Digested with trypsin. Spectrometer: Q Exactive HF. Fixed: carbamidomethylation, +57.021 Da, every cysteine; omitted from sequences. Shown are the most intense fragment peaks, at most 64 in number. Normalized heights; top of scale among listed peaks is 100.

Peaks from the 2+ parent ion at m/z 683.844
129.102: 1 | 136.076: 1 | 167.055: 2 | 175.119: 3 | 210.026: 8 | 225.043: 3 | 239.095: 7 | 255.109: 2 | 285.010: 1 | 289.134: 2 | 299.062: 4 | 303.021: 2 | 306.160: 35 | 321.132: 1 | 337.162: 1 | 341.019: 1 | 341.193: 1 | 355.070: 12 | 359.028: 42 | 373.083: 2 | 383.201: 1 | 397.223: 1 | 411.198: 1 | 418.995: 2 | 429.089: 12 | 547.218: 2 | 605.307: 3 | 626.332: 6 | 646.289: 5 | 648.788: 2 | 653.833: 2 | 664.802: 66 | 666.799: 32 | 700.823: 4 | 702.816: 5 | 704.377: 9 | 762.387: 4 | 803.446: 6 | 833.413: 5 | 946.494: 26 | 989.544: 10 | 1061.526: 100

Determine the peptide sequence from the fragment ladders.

The precursor m/z of 683.844 at charge 2+ translates to a neutral mass of 1365.673 Da.

y ladder as read from the C-terminus, with water plus a proton (19.018) as the base:
y1 175.119: +156.101 = R
y2 306.160: +131.041 = M
y 605.307: +299.147 = a mass that would fit L/I + W
y 704.377: +99.070 = V
y 803.446: +99.069 = V
The last y ion falls 563.23 short of MH+, which corresponds to residues not identified by this step

From the N-terminus, the b series, with one proton (1.007) as its origin:
b 833.413: +832.406 = residues not identified by this step
b 946.494: +113.081 = L/I
b 1061.526: +115.032 = D
Whole peptide (MH+, less water) minus the last b ion: 287.14 = a mass that would fit M + R, or T + W

b 833.413 plus y 605.307 differs from the neutral mass plus two protons by 71.03 = A

Sequence with mass gaps: [gap 563.23]VVALDMR. L is written for L/I.

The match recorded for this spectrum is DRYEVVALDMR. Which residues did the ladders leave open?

Gap 563.23 -> DRYE (563.234)
Its calculated mass is 1365.671 Da, and the precursor gives 1365.673.

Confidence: almost certain
Peak assignments:
y1: 175.119
y2: 306.160
y5: 605.307
y6: 704.377
y7: 803.446
y10^2: 626.332
b7: 833.413
b8: 946.494
b9: 1061.526
y2-17: 289.134
b2-17: 255.109
b4-17: 547.218
b5-17: 646.289
immonium Y: 136.076